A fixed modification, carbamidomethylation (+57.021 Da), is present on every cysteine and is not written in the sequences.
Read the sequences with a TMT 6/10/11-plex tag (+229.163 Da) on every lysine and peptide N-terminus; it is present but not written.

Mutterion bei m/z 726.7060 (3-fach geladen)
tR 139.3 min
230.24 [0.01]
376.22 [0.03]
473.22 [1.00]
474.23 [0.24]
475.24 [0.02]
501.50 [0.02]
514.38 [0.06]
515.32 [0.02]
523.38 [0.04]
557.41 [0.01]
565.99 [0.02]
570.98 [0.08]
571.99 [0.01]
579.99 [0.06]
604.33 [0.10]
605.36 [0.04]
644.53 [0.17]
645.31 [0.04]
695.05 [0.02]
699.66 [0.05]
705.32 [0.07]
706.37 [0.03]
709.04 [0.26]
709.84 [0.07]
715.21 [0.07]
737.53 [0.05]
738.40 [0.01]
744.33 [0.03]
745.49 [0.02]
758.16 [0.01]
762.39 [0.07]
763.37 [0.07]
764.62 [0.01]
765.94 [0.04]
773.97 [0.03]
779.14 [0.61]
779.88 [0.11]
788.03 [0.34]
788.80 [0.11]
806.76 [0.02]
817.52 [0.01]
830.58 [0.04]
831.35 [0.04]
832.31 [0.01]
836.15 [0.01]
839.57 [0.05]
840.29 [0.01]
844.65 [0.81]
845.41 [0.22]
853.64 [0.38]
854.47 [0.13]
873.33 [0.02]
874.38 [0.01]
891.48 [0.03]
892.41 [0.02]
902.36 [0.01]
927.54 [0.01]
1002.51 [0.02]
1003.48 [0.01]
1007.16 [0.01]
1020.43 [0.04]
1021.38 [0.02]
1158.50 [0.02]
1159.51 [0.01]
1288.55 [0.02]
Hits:
- LMHM(+15.99)ADTIEEGTMPK - moderate
- LM(+15.99)HMADTIEEGTMPK - very weak
Assignments (top candidate): y1+ at 376.22, y2+ at 473.22, b7-H2O++ at 514.38, b7++ at 523.38, b8++ at 579.99, y3+ at 604.33, y3+ iso1 at 605.36, b9++ at 644.53, y4+ at 705.32, y4+ iso1 at 706.37, b10++ at 709.04, b11++ at 737.53, y5-H2O+ at 744.33, y5+ at 762.39, b12-H2O++ at 779.14, b12++ at 788.03, b13++ at 853.64, y6-H2O+ at 873.33, y6-H2O+ iso1 at 874.38, y6+ at 891.48, y6+ iso1 at 892.41, y7-H2O+ at 1002.51, y7-H2O+ iso1 at 1003.48, y7+ at 1020.43, y7+ iso1 at 1021.38, b8+ at 1158.50, b8+ iso1 at 1159.51

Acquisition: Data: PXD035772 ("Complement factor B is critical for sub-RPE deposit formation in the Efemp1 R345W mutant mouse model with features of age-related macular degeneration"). Sample origin: Mus musculus. Digestion of the proteins employed trypsin. Run on Orbitrap Fusion Lumos, fragmented with CID. Fragment tolerance: 0.5 m/z.